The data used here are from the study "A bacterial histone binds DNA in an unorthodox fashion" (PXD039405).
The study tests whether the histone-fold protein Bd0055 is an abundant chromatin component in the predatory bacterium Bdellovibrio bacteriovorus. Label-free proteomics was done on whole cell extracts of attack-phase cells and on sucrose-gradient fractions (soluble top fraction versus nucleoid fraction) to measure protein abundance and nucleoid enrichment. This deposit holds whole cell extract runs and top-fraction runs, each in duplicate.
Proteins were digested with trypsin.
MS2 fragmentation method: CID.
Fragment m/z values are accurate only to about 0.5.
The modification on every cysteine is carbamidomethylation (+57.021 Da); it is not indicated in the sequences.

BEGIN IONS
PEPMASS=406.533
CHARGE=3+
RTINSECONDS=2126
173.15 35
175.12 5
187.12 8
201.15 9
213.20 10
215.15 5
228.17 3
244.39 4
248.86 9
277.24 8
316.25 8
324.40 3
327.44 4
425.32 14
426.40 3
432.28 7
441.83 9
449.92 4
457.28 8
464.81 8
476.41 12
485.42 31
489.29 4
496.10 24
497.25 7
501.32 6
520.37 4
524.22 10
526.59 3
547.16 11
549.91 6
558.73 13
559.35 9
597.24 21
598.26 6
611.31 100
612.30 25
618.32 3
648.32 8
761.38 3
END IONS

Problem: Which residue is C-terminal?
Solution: That is lysine (K).

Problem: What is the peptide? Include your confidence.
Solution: TM[+15.9949]AHLTDGVEK
Confidence in the match: 0.99

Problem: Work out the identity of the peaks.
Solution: y4 at 432.28; y5 at 547.16; y6 at 648.32; y7 at 761.38; y8^2 at 449.92; y9^2 at 485.42; y10^2 at 558.73; b4 at 457.28; y9-H2O^2 at 476.41

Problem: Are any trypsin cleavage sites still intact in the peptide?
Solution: No missed cleavages.